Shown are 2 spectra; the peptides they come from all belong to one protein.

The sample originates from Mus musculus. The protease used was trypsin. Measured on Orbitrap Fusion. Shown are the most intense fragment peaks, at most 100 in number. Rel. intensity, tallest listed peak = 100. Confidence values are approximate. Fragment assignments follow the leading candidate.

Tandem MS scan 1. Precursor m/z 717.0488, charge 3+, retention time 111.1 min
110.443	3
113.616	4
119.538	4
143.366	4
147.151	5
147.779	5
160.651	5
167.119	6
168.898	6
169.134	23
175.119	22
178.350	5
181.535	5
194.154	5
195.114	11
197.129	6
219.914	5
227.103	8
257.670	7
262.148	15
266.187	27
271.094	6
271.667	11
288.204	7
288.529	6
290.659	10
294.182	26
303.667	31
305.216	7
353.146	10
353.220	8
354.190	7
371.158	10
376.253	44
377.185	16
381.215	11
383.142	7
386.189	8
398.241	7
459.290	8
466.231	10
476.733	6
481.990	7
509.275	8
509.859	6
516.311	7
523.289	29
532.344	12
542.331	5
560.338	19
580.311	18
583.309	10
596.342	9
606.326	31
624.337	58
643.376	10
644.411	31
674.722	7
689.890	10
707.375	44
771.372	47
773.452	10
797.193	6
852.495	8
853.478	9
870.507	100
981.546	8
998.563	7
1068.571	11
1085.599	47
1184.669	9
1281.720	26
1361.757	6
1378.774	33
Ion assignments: 175.119 y1; 288.204 y2; 644.411 y6; 773.452 y7; 870.507 y8; 998.563 y9; 1085.599 y10; 1184.669 y11; 1281.720 y12; 1378.774 y13; 689.890 y13^2; 509.275 y14^3; 376.253 b1; 523.289 b2; 624.337 b3; 771.372 b4; 852.495 y8-18; 853.478 y8-17; 981.546 y9-17; 1068.571 y10-17; 1361.757 y13-17; 459.290 b2-64; 560.338 b3-64; 606.326 b3-18; 707.375 b4-64; 596.342 a3; 167.119 int(PP-28); 169.134 int(PV-28); 195.114 int(PP); 197.129 int(PV); 227.103 int(PE); 294.182 int(PPV); 371.158 int(PEGS); 381.215 int(PPVS); 583.309 int(PEGSIV); 305.216 tag ion
Assignment: (+304.21)-AM(+15.99)TM(+15.99)PPVSQPEGSIVLR
Reliability: almost certain
Alternatives: n/a

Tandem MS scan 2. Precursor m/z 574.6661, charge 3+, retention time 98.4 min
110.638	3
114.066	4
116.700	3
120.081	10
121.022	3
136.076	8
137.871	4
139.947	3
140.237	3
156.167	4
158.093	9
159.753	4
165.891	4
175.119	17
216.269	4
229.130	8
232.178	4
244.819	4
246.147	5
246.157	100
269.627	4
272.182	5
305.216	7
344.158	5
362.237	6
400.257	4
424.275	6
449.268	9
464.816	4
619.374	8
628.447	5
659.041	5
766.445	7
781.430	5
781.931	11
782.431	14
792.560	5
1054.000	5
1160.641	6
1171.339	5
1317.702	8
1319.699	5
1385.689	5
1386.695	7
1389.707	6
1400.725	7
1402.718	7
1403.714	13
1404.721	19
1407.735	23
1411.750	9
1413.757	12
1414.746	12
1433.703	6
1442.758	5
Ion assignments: 175.119 y1; 246.157 y2; 1160.641 y7; 362.237 b1; 449.268 b2; 619.374 b4; 766.445 b5; 158.093 y1-17; 229.130 y2-17; 344.158 y3-17; 120.081 Imm-F; 136.076 Imm-Y; 305.216 tag ion
Assignment: (+304.21)-GSLGFYK(+304.21)DAR
Reliability: almost certain
Alternatives: n/a

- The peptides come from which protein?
  Spectrin beta chain (Sptbn2, Q68FG2).